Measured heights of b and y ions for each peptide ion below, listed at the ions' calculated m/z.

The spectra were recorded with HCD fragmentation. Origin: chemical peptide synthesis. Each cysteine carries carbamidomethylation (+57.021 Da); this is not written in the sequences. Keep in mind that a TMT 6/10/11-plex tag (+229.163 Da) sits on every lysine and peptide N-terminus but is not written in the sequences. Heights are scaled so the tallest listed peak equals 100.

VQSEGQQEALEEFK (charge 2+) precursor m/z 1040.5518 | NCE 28
- 329.24 / 100.0 b1
- 376.28 / 91.0 y1
- 457.30 / 79.0 b2
- 523.34 / 94.0 y2
- 544.33 / 35.0 b3
- 652.39 / 67.0 y3
- 673.37 / 84.0 b4
- 730.39 / 18.0 b5
- 781.43 / 52.0 y4
- 858.45 / 45.0 b6
- 876.44 / 13.0 y13^2+
- 894.51 / 33.0 y5
- 965.55 / 65.0 y6
- 986.51 / 23.0 b7
- 1094.59 / 28.0 y7
- 1115.55 / 54.0 b8
- 1186.59 / 36.0 b9
- 1222.65 / 25.0 y8
- 1299.67 / 31.0 b10
- 1350.71 / 9.0 y9
- 1407.73 / 53.0 y10
- 1428.72 / 38.0 b11
- 1536.77 / 15.0 y11
- 1557.76 / 33.0 b12
- 1623.81 / 28.0 y12
- 1704.83 / 14.0 b13
- 1751.86 / 15.0 y13

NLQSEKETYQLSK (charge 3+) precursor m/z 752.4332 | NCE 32
- 344.21 / 41.0 b1
- 376.28 / 38.0 y1
- 457.30 / 24.0 b2
- 463.31 / 64.0 y2
- 576.39 / 52.0 y3
- 579.85 / 24.0 b6^2+
- 585.36 / 31.0 b3
- 644.37 / 72.0 b7^2+
- 672.39 / 10.0 b4
- 694.89 / 62.0 b8^2+
- 704.45 / 47.0 y4
- 727.93 / 47.0 y8^2+
- 776.42 / 50.0 b9^2+
- 792.46 / 13.0 y9^2+
- 801.43 / 23.0 b5
- 835.97 / 43.0 y10^2+
- 840.45 / 100.0 b10^2+
- 867.51 / 35.0 y5
- 897.00 / 52.0 b11^2+
- 900.00 / 35.0 y11^2+
- 940.51 / 21.0 b12^2+
- 956.54 / 45.0 y12^2+
- 968.56 / 36.0 y6
- 1097.60 / 12.0 y7

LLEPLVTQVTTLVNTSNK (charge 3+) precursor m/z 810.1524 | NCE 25
- 376.28 / 50.0 y1
- 490.32 / 33.3 y2
- 577.35 / 50.0 y3
- 585.38 / 8.3 b3
- 678.40 / 41.7 y4
- 792.44 / 100.0 y5
- 891.51 / 83.3 y6
- 894.59 / 58.3 b6
- 995.63 / 8.3 b7
- 1004.59 / 25.0 y7
- 1105.64 / 16.7 y8
- 1123.69 / 16.7 b8
- 1206.69 / 25.0 y9
- 1222.76 / 16.7 b9
- 1305.76 / 8.3 y10

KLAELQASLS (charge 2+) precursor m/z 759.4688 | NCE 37
- 219.13 / 4.0 y2
- 507.34 / 41.0 b5^2+
- 571.37 / 100.0 b6^2+
- 587.43 / 9.0 b1
- 606.89 / 41.0 b7^2+
- 650.41 / 19.0 b8^2+
- 700.51 / 5.0 b2
- 771.55 / 5.0 b3
- 900.59 / 13.0 b4
- 1013.68 / 8.0 b5
- 1141.73 / 5.0 b6
- 1212.77 / 1.0 b7

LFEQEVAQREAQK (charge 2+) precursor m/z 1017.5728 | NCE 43
- 343.25 / 100.0 b1
- 376.28 / 42.0 y1
- 490.32 / 42.0 b2
- 504.33 / 16.0 y2
- 575.37 / 28.0 y3
- 619.37 / 45.0 b3
- 704.41 / 15.0 y4
- 708.39 / 3.0 y10^2+
- 747.42 / 27.0 b4
- 860.52 / 4.0 y5
- 876.47 / 54.0 b5
- 975.53 / 19.0 b6
- 988.57 / 4.0 y6
- 1046.57 / 12.0 b7
- 1059.61 / 6.0 y7
- 1158.68 / 6.0 y8
- 1174.63 / 4.0 b8
- 1287.72 / 4.0 y9
- 1415.78 / 4.0 y10

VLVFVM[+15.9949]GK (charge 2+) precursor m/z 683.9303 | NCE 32
- 329.24 / 100.0 b1
- 376.28 / 11.0 y1
- 433.30 / 38.0 y2
- 442.32 / 91.0 b2
- 541.39 / 100.0 b3
- 580.33 / 21.0 y3
- 679.40 / 21.0 y4
- 688.46 / 57.0 b4
- 787.53 / 44.0 b5
- 826.47 / 40.0 y5
- 925.54 / 22.0 y6
- 934.56 / 7.0 b6
- 991.58 / 2.0 b7
- 1038.62 / 31.0 y7